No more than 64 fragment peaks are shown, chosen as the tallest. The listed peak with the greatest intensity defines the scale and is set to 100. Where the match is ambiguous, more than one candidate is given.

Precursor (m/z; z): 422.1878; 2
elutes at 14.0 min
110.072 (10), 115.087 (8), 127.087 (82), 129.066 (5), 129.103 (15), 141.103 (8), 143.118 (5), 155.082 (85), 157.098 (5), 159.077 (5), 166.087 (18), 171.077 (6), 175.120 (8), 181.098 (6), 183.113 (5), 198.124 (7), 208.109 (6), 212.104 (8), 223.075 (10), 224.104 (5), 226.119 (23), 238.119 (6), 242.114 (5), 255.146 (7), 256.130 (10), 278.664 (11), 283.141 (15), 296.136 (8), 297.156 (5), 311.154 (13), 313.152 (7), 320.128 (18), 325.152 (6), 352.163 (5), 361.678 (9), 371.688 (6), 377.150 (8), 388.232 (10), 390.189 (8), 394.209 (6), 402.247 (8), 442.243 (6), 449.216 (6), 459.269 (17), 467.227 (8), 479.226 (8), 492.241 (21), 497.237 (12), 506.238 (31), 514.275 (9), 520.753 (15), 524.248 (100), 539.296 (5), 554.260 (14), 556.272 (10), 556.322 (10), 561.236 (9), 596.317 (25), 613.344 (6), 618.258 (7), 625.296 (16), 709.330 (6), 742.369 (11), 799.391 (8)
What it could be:
* GPAGPSGPM(+15.99)G, probability 95%
Modified residues: oxidation on M9
Molecular formula: C34H54N10O13S
Monoisotopic mass: 842.3593 Da
Error: +2.1 ppm
Share of listed intensity explained: 59%
Bonds covered: 6 of 9
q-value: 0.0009
Neutral mass: 842.361 Da
Cleavage: one end was not made by the enzyme
Stretches of unproven order: G1-P2, P5-S6, M9-G10
Marked peaks:
110.072 (10) ?, 115.087 (8) ?, 127.087 (82) a2+, 129.066 (5) internal AG, 129.103 (15) ?, 141.103 (8) ?, 143.118 (5) ?, 155.082 (85) b2+, 157.098 (5) ?, 159.077 (5) y2-CH4SO+, 166.087 (18) ?, 171.077 (6) ?, 175.120 (8) ?, 181.098 (6) ?, 183.113 (5) ?, 198.124 (7) a3+, 208.109 (6) b3-H2O+, 212.104 (8) ?, 223.075 (10) y2+, 224.104 (5) internal GPS-H2O, 226.119 (23) b3+, 238.119 (6) ?, 242.114 (5) internal GPS, 255.146 (7) a4+, 256.130 (10) y3-CH4SO+, 278.664 (11) ?, 283.141 (15) b4+, 296.136 (8) ?, 297.156 (5) ?, 311.154 (13) ?, 313.152 (7) y4-CH4SO+, 320.128 (18) y3+, 325.152 (6) ?, 352.163 (5) ?, 361.678 (9) ?, 371.688 (6) ?, 377.150 (8) y4+, 388.232 (10) ?, 390.189 (8) parent-CH4SO++, 394.209 (6) ?, 402.247 (8) ?, 442.243 (6) ?, 449.216 (6) b6-H2O+, 459.269 (17) ?, 467.227 (8) b6+, 479.226 (8) ?, 492.241 (21) ?, 497.237 (12) y6-CH4SO+, 506.238 (31) b7-H2O+, 514.275 (9) ?, 520.753 (15) ?, 524.248 (100) b7+, 539.296 (5) ?, 554.260 (14) y7-CH4SO+, 556.272 (10) ?, 556.322 (10) ?, 561.236 (9) y6+, 596.317 (25) ?, 613.344 (6) ?, 618.258 (7) y7+, 625.296 (16) y8-CH4SO+, 709.330 (6) ?, 742.369 (11) ?, 799.391 (8) ?

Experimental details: Large felid subfossils from the Japanese Archipelago, long assumed to be tigers, were examined by ancient DNA, palaeoproteomics and radiocarbon dating to resolve their identity. Palaeoproteomics checked ancient bone peptides for lion- or tiger-diagnostic variants, using reference proteomes generated from bones of a modern museum lion and tiger; these runs are the modern reference specimens. Sample details: organism: Panthera tigris; material: bone; setting: modern museum specimen; extract: ammonium bicarbonate extraction, trypsin digestion. The peptides result from digestion with trypsin. Note that the data were acquired on Orbitrap Exploris 480 with HCD fragmentation.